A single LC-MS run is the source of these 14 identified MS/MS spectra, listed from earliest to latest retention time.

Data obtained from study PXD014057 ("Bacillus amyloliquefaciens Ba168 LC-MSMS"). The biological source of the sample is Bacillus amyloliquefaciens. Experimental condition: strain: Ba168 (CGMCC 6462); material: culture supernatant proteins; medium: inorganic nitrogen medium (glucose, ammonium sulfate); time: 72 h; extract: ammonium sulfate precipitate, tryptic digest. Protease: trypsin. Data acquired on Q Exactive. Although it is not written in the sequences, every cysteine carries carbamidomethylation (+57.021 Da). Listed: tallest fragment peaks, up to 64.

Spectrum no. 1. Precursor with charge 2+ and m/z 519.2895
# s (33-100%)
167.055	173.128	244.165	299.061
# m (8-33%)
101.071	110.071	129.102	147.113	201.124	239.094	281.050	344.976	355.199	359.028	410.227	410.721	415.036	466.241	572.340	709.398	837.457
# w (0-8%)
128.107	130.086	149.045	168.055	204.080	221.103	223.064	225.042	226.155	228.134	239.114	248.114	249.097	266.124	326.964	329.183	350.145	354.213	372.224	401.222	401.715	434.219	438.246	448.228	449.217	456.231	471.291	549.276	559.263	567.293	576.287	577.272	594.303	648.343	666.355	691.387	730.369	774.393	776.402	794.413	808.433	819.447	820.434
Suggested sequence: TVQHTVQPK
Confidence: 0.99
Runners-up: none
Precursor error: -2.0 ppm
Intensity explained: 54%
Bonds covered: 7 of 8
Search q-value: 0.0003
Marked peaks: 147.113: y1 +K, 244.165: y2 +P, 372.224: y3 +Q, 471.291: y4 +V, 572.340: y5 +T, 709.398: y6 +H, 355.199: y6++, 837.457: y7 +Q, 201.124: b2 +TV, 329.183: b3 +Q, 466.241: b4 +H, 567.293: b5 +T, 666.355: b6 +V, 794.413: b7 +Q, 129.102: y1-H2O, 130.086: y1-NH3, 226.155: y2-H2O, 354.213: y3-H2O, 691.387: y6-H2O, 819.447: y7-H2O, 820.434: y7-NH3, 410.227: y7-H2O++, 410.721: y7-NH3++, 448.228: b4-H2O, 449.217: b4-NH3, 549.276: b5-H2O, 648.343: b6-H2O, 776.402: b7-H2O, 173.128: a2, 438.246: a4, 221.103: int HT-H2O, 228.134: int VQ, 239.114: int HT, 266.124: int QH, 101.071: Imm-Q, 110.071: Imm-H

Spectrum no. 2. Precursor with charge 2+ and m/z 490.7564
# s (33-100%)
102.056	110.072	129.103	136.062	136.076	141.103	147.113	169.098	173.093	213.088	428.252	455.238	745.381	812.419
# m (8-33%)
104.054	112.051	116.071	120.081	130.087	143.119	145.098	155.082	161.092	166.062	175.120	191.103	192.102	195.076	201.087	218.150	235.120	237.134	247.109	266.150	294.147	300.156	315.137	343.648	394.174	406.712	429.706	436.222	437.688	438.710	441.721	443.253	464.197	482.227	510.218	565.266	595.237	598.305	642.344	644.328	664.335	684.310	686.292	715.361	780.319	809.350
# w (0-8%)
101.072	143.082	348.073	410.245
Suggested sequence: APPASEPPSK
Confidence: 0.99
Runners-up: none
Precursor error: +0.8 ppm
Intensity explained: 43%
Bonds covered: 6 of 9
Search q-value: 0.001
Marked peaks: 147.113: y1 +K, 428.252: y4 +PPS, 644.328: y6 +SE, 715.361: y7 +A, 812.419: y8 +P, 406.712: y8++, 455.238: y9++ +P, 169.098: b2 +AP, 266.150: b3 +P, 129.103: y1-H2O, 130.087: y1-NH3, 410.245: y4-H2O, 141.103: a2, 482.227: int PPASE, 102.056: Imm-E

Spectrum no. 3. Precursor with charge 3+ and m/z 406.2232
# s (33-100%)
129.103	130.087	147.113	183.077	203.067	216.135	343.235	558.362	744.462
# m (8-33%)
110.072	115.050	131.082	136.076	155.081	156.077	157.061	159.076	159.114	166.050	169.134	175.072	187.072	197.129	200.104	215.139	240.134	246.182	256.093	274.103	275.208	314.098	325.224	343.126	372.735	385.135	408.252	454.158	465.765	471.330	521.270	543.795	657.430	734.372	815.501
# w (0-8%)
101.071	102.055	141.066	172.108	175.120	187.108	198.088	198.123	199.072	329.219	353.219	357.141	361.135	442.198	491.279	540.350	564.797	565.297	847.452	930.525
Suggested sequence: AQSDASVSKPVK
Confidence: 0.99
Runners-up: none
Precursor error: +1.5 ppm
Intensity explained: 77%
Bonds covered: 10 of 11
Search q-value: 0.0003
Marked peaks: 147.113: y1 +K, 246.182: y2 +V, 343.235: y3 +P, 471.330: y4 +K, 558.362: y5 +S, 657.430: y6 +V, 329.219: y6++, 744.462: y7 +S, 372.735: y7++, 815.501: y8 +A, 408.252: y8++, 930.525: y9 +D, 465.765: y9++, 200.104: b2 +AQ, 129.103: y1-H2O, 130.087: y1-NH3, 325.224: y3-H2O, 540.350: y5-H2O, 564.797: y11-NH3++, 183.077: b2-NH3, 385.135: b4-NH3, 172.108: a2, 131.082: int AS-CO, 141.066: int AS-H2O, 159.076: int AS, 159.114: int SV-CO, 169.134: int PV-CO, 175.072: int SD-CO, 187.072: int DA, 187.108: int SV, 197.129: int PV, 198.123: int SK-H2O, 203.067: int SD, 216.135: int SK, 256.093: int SDA-H2O, 274.103: int SDA, 361.135: int SDAS, 101.071: Imm-Q

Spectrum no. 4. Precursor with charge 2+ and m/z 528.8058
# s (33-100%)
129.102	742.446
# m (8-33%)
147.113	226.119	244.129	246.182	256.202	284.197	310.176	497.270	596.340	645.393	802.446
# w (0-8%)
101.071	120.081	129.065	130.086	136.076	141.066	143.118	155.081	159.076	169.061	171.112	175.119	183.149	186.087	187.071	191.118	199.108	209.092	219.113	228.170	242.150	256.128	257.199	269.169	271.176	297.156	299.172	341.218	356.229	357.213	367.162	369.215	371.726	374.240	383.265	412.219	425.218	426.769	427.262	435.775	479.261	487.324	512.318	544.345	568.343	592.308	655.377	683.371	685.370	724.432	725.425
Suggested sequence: ADKPTGLQVK
Confidence: 0.99
Runners-up: none
Precursor error: -0.4 ppm
Intensity explained: 69%
Bonds covered: 8 of 9
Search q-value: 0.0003
Marked peaks: 147.113: y1 +K, 246.182: y2 +V, 374.240: y3 +Q, 487.324: y4 +L, 544.345: y5 +G, 645.393: y6 +T, 742.446: y7 +P, 371.726: y7++, 435.775: y8++ +K, 187.071: b2 +AD, 412.219: b4 +KP, 683.371: b7 +TGL, 129.102: y1-H2O, 130.086: y1-NH3, 228.170: y2-H2O, 356.229: y3-H2O, 357.213: y3-NH3, 724.432: y7-H2O, 725.425: y7-NH3, 426.769: y8-H2O++, 427.262: y8-NH3++, 169.061: b2-H2O, 297.156: b3-H2O, 159.076: a2, 655.377: a7, 256.128: int PTG, 299.172: int GLQ, 341.218: int LQV, 369.215: int PTGL, 497.270: int PTGLQ, 596.340: int PTGLQV, 101.071: Imm-Q

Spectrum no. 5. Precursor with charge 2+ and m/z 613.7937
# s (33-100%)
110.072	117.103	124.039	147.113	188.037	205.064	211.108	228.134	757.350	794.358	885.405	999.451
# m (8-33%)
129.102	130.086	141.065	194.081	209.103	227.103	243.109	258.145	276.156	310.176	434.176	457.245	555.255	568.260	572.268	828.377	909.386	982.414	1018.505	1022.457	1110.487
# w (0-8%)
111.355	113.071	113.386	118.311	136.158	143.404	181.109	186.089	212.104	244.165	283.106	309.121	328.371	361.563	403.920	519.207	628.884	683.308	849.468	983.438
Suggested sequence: VQNGAGQDFYK
Confidence: 0.99
Runners-up: none
Precursor error: +0.1 ppm
Intensity explained: 41%
Bonds covered: 8 of 10
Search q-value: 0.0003
Marked peaks: 147.113: y1 +K, 310.176: y2 +Y, 457.245: y3 +F, 572.268: y4 +D, 757.350: y6 +GQ, 828.377: y7 +A, 885.405: y8 +G, 999.451: y9 +N, 228.134: b2 +VQ, 129.102: y1-H2O, 130.086: y1-NH3, 555.255: y4-NH3, 683.308: y5-NH3, 982.414: y9-NH3, 1110.487: y10-NH3, 211.108: b2-NH3, 186.089: int GAG, 243.109: int NGA

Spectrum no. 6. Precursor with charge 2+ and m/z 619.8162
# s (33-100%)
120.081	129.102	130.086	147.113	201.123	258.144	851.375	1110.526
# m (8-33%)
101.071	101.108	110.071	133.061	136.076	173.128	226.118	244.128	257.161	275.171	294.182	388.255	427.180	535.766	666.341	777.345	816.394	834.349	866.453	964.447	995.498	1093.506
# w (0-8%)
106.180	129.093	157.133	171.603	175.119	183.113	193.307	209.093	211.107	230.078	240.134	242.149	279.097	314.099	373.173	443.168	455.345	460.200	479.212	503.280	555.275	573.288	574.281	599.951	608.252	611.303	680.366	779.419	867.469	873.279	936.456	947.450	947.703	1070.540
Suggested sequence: KDESIYDIQK
Confidence: 0.99
Runners-up: none
Precursor error: -1.0 ppm
Intensity explained: 75%
Bonds covered: 9 of 9
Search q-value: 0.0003
Marked peaks: 147.113: y1 +K, 275.171: y2 +Q, 388.255: y3 +I, 503.280: y4 +D, 666.341: y5 +Y, 779.419: y6 +I, 866.453: y7 +S, 995.498: y8 +E, 1110.526: y9 +D, 244.128: b2 +KD, 373.173: b3 +E, 460.200: b4 +S, 573.288: b5 +I, 851.375: b7 +YD, 964.447: b8 +I, 129.102: y1-H2O, 130.086: y1-NH3, 257.161: y2-H2O, 258.144: y2-NH3, 1093.506: y9-NH3, 226.118: b2-H2O, 443.168: b4-NH3, 555.275: b5-H2O, 834.349: b7-NH3, 101.108: a1, 936.456: a8, 611.303: prec-NH3++, 173.128: int SI-CO, 183.113: int SI-H2O, 201.123: int SI, 242.149: int IQ, 279.097: int YD, 479.212: int SIYD, 101.071: Imm-Q, 136.076: Imm-Y

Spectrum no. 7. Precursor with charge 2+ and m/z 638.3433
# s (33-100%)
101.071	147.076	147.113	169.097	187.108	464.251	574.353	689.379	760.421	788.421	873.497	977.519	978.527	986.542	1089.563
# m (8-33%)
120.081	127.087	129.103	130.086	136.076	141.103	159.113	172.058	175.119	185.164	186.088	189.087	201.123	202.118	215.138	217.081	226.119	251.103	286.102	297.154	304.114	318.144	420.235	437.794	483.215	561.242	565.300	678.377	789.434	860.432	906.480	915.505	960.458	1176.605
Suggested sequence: VSSELADGGTVIK
Confidence: 0.99
Runners-up: none
Precursor error: +0.2 ppm
Intensity explained: 40%
Bonds covered: 7 of 12
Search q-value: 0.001
Marked peaks: 147.113: y1 +K, 574.353: y6, 689.379: y7 +D, 760.421: y8 +A, 873.497: y9 +L, 1089.563: y11 +SE, 1176.605: y12 +S, 187.108: b2 +VS, 129.103: y1-H2O, 130.086: y1-NH3, 169.097: b2-H2O, 159.113: a2, 286.102: int SSE-H2O, 304.114: int SSE

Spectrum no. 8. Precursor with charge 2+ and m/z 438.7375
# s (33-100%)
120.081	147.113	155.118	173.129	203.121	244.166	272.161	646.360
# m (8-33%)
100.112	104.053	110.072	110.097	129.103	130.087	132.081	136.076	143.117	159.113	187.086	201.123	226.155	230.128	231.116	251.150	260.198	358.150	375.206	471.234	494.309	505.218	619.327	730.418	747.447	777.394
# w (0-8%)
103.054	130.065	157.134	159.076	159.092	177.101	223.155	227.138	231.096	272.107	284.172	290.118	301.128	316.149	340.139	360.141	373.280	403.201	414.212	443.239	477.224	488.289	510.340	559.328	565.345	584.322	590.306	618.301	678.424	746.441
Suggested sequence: VMSAIMPK
Confidence: 0.99
Runners-up: none
Precursor error: -0.5 ppm
Intensity explained: 43%
Bonds covered: 7 of 7
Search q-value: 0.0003
Marked peaks: 147.113: y1 +K, 244.166: y2 +P, 375.206: y3 +M, 488.289: y4 +I, 559.328: y5 +A, 646.360: y6 +S, 777.394: y7 +M, 231.116: b2 +VM, 129.103: y1-H2O, 130.087: y1-NH3, 226.155: y2-H2O, 227.138: y2-NH3, 203.121: a2, 272.107: int MSA-H2O, 272.161: int SAI, 290.118: int MSA, 403.201: int MSAI, 104.053: Imm-M

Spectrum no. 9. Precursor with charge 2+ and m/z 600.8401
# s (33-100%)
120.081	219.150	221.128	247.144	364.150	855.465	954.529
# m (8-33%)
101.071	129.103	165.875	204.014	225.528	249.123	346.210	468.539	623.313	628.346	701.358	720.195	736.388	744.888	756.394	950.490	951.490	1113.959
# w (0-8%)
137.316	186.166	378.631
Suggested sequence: FVVVQNPELR
Confidence: 0.90
Runners-up: none
Precursor error: -0.5 ppm
Intensity explained: 49%
Bonds covered: 4 of 9
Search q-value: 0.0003
Marked peaks: 628.346: y5, 756.394: y6 +Q, 855.465: y7 +V, 954.529: y8 +V, 247.144: b2 +FV, 346.210: b3 +V, 219.150: a2, 101.071: Imm-Q, 120.081: Imm-F

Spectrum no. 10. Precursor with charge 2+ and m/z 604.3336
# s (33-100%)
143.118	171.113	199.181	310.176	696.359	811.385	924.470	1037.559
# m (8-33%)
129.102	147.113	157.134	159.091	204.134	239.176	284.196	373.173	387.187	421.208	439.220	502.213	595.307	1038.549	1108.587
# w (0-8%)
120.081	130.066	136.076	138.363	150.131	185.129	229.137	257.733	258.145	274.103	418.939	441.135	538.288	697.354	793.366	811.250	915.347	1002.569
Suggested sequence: VAIIDTGVEYK
Confidence: 0.99
Runners-up: none
Precursor error: +2.5 ppm
Intensity explained: 78%
Bonds covered: 10 of 10
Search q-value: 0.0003
Marked peaks: 147.113: y1 +K, 310.176: y2 +Y, 439.220: y3 +E, 538.288: y4 +V, 595.307: y5 +G, 696.359: y6 +T, 811.385: y7 +D, 924.470: y8 +I, 1037.559: y9 +I, 1108.587: y10 +A, 171.113: b2 +VA, 284.196: b3 +I, 129.102: y1-H2O, 421.208: y3-H2O, 143.118: a2, 157.134: int AI-CO, 185.129: int AI, 258.145: int TGV, 274.103: int DTG, 373.173: int DTGV, 387.187: int IDTG, 136.076: Imm-Y

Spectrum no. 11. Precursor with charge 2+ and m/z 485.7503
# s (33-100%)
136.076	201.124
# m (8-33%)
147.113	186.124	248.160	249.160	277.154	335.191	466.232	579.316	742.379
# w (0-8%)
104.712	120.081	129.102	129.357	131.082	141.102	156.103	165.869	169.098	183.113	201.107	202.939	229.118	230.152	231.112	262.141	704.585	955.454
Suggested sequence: DLYLMSTK
Confidence: 0.99
Runners-up: none
Precursor error: +2.0 ppm
Intensity explained: 80%
Bonds covered: 6 of 7
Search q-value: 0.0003
Marked peaks: 147.113: y1 +K, 248.160: y2 +T, 335.191: y3 +S, 466.232: y4 +M, 579.316: y5 +L, 742.379: y6 +Y, 229.118: b2 +DL, 129.102: y1-H2O, 230.152: y2-H2O, 201.124: a2, 249.160: int LY-CO, 277.154: int LY, 136.076: Imm-Y

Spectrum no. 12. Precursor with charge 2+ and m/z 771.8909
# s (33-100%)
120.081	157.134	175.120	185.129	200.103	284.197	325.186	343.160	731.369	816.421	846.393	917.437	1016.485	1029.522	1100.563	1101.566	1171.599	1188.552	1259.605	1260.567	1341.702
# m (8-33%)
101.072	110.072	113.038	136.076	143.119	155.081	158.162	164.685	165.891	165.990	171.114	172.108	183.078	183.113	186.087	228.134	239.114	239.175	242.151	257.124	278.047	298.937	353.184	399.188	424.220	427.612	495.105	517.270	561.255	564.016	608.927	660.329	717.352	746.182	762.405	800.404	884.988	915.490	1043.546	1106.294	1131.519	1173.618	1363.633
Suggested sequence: LAVAGDVADAVAEADR
Confidence: 0.99
Runners-up: none
Precursor error: -0.8 ppm
Intensity explained: 45%
Bonds covered: 11 of 15
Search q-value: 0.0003
Marked peaks: 175.120: y1 +R, 561.255: y5, 660.329: y6 +V, 731.369: y7 +A, 846.393: y8 +D, 917.437: y9 +A, 1016.485: y10 +V, 1131.519: y11 +D, 1188.552: y12 +G, 1259.605: y13 +A, 185.129: b2 +LA, 284.197: b3 +V, 157.134: a2, 143.119: int AV-CO, 171.114: int AV, 228.134: int VAG, 242.151: int AVA, 343.160: int VAGD

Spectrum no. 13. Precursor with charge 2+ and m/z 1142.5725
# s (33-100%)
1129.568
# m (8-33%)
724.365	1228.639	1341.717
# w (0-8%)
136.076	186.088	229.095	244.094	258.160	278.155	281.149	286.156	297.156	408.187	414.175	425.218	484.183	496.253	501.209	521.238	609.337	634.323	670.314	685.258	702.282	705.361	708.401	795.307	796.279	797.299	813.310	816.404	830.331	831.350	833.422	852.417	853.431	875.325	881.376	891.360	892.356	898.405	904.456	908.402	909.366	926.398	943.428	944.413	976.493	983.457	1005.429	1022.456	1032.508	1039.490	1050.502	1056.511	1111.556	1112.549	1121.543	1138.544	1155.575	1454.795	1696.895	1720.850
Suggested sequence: ANNNSSNQLLVPGAAQAIDQMK
Confidence: 0.99
Runners-up: none
Precursor error: +1.2 ppm
Intensity explained: 73%
Bonds covered: 16 of 21
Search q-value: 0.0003
Marked peaks: 278.155: y2 +MK, 521.238: y4 +DQ, 634.323: y5 +I, 705.361: y6 +A, 833.422: y7 +Q, 904.456: y8 +A, 1032.508: y10 +GA, 1129.568: y11 +P, 1228.639: y12 +V, 1341.717: y13 +L, 1454.795: y14 +L, 1696.895: y16 +NQ, 186.088: b2 +AN, 414.175: b4 +NN, 501.209: b5 +S, 702.282: b7 +SN, 830.331: b8 +Q, 943.428: b9 +L, 1056.511: b10 +L, 1155.575: b11 +V, 816.404: y7-NH3, 1111.556: y11-H2O, 1112.549: y11-NH3, 484.183: b5-NH3, 685.258: b7-NH3, 813.310: b8-NH3, 926.398: b9-NH3, 1039.490: b10-NH3, 1138.544: b11-NH3, 229.095: int NN, 244.094: int DQ, 297.156: int PGAA, 425.218: int PGAAQ, 496.253: int PGAAQA

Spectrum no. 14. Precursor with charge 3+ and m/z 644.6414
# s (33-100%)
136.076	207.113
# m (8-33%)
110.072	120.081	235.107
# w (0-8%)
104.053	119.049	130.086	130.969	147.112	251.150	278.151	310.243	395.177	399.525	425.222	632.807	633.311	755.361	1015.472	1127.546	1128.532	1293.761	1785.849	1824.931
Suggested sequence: YAAYAQHLNDFVNFMK
Confidence: 0.90
Runners-up: none
Precursor error: -0.6 ppm
Intensity explained: 91%
Bonds covered: 6 of 15
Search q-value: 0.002
Marked peaks: 147.112: y1 +K, 278.151: y2 +M, 425.222: y3 +F, 1127.546: y9, 632.807: y10++ +H, 235.107: b2 +YA, 130.086: y1-NH3, 1015.472: b9-NH3, 207.113: a2, 251.150: int HL, 104.053: Imm-M, 110.072: Imm-H, 120.081: Imm-F, 136.076: Imm-Y, 633.311: y10++ iso1